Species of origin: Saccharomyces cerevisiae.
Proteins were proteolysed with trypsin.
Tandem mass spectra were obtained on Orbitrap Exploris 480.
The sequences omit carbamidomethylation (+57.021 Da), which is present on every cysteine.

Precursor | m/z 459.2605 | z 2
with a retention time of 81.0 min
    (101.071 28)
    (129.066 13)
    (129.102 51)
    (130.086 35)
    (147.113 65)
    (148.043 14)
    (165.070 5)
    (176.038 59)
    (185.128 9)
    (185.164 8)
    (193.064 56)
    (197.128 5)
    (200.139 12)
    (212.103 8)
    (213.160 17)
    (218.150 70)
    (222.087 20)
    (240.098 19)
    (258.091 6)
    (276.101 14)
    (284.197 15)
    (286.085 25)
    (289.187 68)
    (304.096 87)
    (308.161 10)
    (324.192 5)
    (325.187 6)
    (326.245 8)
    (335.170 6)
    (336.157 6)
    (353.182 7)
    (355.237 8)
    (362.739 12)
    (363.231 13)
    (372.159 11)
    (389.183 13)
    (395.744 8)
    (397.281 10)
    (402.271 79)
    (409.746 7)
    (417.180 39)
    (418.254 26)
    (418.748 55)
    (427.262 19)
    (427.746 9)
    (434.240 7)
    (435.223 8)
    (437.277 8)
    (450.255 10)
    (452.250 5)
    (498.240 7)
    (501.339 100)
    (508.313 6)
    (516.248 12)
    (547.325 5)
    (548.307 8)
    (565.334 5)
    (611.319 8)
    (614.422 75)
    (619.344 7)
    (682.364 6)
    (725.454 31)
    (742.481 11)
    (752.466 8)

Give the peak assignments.
101.071 → imm Q
129.102 → y1-H2O
130.086 → y1-NH3
147.113 → y1
148.043 → a1
176.038 → b1
185.128 → internal LA
185.164 → internal LV-CO
200.139 → y2-H2O
213.160 → internal LV
218.150 → y2
240.098 → b2-CH4SO
276.101 → a2
284.197 → internal VLA
286.085 → b2-H2O
289.187 → y3
304.096 → b2
326.245 → internal LVL
353.182 → b3-CH4SO
363.231 → y7-NH3(2+)
389.183 → a3
397.281 → internal LVLA
402.271 → y4
417.180 → b3
427.262 → precursor-CH4SO(2+)
450.255 → precursor-H2O(2+)
452.250 → b4-CH4SO
498.240 → b4-H2O
501.339 → y5
516.248 → b4
565.334 → b5-CH4SO
611.319 → b5-H2O
614.422 → y6
682.364 → b6-H2O
725.454 → y7-NH3
742.481 → y7

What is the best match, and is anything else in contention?
[Formyl]-M[Oxidation]QLVLAAK (good)

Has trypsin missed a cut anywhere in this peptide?
None were missed.

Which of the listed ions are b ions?
b1, b2, b3 and b4.